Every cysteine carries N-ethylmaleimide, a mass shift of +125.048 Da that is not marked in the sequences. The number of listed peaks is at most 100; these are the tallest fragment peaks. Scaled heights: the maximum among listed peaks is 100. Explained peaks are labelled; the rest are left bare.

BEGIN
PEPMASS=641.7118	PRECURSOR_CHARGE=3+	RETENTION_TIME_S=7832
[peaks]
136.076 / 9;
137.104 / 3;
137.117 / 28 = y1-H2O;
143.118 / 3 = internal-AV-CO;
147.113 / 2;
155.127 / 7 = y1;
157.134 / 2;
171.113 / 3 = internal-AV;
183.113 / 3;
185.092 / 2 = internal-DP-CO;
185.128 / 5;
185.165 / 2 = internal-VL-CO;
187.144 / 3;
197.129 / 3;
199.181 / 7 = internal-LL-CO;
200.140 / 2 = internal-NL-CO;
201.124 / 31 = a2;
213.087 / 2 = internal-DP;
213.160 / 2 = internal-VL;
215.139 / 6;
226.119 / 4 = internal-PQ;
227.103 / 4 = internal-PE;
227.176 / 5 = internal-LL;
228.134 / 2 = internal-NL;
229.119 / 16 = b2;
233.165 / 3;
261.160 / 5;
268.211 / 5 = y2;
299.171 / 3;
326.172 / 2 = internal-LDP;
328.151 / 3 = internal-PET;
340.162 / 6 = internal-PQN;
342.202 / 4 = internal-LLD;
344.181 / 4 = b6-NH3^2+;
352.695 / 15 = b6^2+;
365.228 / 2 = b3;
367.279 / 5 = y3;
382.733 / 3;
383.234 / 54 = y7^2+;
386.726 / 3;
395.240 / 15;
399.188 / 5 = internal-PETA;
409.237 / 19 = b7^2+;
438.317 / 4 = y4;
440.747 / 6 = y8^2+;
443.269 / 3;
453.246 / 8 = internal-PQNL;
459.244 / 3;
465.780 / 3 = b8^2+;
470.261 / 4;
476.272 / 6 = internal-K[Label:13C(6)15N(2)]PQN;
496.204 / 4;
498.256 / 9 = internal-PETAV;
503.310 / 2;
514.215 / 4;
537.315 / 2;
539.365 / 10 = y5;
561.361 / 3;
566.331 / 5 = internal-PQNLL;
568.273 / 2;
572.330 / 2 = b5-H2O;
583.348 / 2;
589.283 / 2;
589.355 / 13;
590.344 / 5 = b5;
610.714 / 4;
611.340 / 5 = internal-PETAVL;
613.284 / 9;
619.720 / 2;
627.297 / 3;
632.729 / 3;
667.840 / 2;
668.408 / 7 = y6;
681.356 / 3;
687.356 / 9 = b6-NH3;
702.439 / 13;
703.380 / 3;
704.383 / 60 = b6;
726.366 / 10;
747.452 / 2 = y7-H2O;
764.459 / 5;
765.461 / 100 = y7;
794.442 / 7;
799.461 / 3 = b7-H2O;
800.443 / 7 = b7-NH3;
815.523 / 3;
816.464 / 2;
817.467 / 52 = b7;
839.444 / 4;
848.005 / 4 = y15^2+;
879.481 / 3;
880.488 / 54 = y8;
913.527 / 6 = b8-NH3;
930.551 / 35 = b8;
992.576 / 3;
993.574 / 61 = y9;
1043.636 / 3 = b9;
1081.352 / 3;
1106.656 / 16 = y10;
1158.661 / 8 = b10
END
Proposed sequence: DIK[Label:13C(6)15N(2)]PQNLLLDPETAVLK[Label:13C(6)15N(2)] (99%)
Modifications: a heavy SILAC label on K3 and a heavy SILAC label on K17
Molecular formula: C74[13C]12H147N17[15N]4O27
Calculated mass: 1922.1059 Da
Precursor error: +4.0 ppm
Matched intensity: 79%
Bonds covered: 14 of 16
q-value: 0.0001
Order not fixed by the main ion series: D1-I2, P4-Q5

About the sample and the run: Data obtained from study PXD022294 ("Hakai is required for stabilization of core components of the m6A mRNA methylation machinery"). organism=Drosophila melanogaster. The sample: strain: S2R+; material: cells; silac mix: Hakai knockdown (heavy) vs lacZ control knockdown (light), forward. Digestion of the proteins employed trypsin. Instrument used: Q Exactive Plus. Fragmentation used: HCD.